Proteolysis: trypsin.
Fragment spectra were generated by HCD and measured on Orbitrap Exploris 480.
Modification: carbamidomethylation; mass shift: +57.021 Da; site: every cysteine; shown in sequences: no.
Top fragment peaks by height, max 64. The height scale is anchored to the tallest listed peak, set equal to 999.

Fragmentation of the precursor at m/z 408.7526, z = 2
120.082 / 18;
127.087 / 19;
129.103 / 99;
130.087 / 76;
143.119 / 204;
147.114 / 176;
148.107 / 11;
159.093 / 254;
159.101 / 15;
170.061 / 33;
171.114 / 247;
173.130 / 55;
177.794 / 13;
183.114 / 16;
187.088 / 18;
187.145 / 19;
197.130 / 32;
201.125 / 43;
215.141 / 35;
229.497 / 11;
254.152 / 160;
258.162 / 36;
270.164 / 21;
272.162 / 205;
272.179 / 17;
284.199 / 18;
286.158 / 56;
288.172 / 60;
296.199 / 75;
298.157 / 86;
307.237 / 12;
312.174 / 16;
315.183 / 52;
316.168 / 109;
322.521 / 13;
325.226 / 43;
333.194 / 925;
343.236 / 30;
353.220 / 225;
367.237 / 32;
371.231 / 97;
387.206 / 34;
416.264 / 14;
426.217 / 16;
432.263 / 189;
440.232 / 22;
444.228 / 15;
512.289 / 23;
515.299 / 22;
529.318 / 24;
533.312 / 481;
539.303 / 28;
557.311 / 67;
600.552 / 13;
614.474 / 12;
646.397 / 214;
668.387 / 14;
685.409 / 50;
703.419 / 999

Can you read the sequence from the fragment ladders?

Precursor m/z 408.7526, charge 2+, neutral mass 815.491 Da.

The y series is read from the C-terminus and starts from water plus a proton (19.018):
y1 147.114: +128.096 = K
y2 333.194: +186.080 = W
y3 432.263: +99.069 = V
y4 533.312: +101.049 = T
y5 646.397: +113.085 = L/I
y6 703.419: +57.022 = G
Spacing between the final y ion and MH+: 113.08 = L/I

Beginning at a proton (1.007), read the b ions from the N-terminus:
b2 171.114: +170.107 = a gap that may be A + V, or G + L/I (this step gives no order)
b3 284.199: +113.085 = L/I

matched_peptide = LGITVWK; calculated_mass = 815.491 Da. Telling L from I takes more than these masses.

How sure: 99%
Fragment matches:
m/z 129.103: y1-H2O
m/z 130.087: y1-NH3
m/z 143.119: a2
m/z 147.114: y1
m/z 159.093: immonium W
m/z 171.114: b2
m/z 173.130: internal-TV-CO
m/z 183.114: internal-TV-H2O
m/z 187.145: internal-IT-CO
m/z 197.130: internal-IT-H2O
m/z 201.125: internal-TV
m/z 215.141: internal-IT
m/z 254.152: internal-GIT-H2O
m/z 258.162: internal-VW-CO
m/z 272.162: internal-GIT
m/z 284.199: b3
m/z 286.158: internal-VW
m/z 315.183: y2-H2O
m/z 316.168: y2-NH3
m/z 333.194: y2
m/z 367.237: b4-H2O
m/z 371.231: internal-GITV
m/z 387.206: internal-TVW
m/z 432.263: y3
m/z 515.299: y4-H2O
m/z 533.312: y4
m/z 646.397: y5
m/z 685.409: y6-H2O
m/z 703.419: y6